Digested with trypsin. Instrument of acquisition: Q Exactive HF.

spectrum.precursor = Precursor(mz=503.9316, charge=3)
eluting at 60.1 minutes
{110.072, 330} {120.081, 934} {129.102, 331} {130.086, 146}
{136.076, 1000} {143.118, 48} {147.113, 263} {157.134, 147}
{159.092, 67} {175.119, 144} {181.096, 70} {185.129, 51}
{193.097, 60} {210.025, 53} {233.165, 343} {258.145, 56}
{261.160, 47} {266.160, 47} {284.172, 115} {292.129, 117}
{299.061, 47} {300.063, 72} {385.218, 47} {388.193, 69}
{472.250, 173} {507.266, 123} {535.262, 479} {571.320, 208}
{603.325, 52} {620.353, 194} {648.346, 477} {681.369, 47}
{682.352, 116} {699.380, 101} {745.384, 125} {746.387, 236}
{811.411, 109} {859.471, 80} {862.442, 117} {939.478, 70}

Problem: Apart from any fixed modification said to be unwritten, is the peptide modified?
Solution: The answer is no.

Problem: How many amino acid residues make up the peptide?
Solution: The peptide has 13 residues.

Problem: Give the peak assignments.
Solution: 147.113 (y1+ +K), 284.172 (y2+ +H), 385.218 (y3+ +T), 472.250 (y4+ +S), 571.320 (y5+ +V), 699.380 (y6+ +Q), 862.442 (y7+ +Y), 388.193 (b4+), 535.262 (b5+ +F), 648.346 (b6+ +L), 811.411 (b7+ +Y), 129.102 (y1-H2O+), 130.086 (y1-NH3+), 266.160 (y2-H2O+), 681.369 (y6-H2O+), 507.266 (a5+), 620.353 (a6+), 233.165 (internal-FL-CO), 261.160 (internal-FL), 292.129 (internal-YQ), 110.072 (imm. H), 120.081 (imm. F), 136.076 (imm. Y)

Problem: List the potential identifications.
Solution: RSGSFLYQVSTHK
Conf.: near certain, 99%

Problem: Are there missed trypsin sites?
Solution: 1, located after R1.

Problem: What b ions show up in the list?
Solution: b4, b5, b6 and b7.

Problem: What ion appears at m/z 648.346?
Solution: The peak at m/z 648.346 comes from b6+, that is, the first 6 residues (RSGSFL), charge 1+.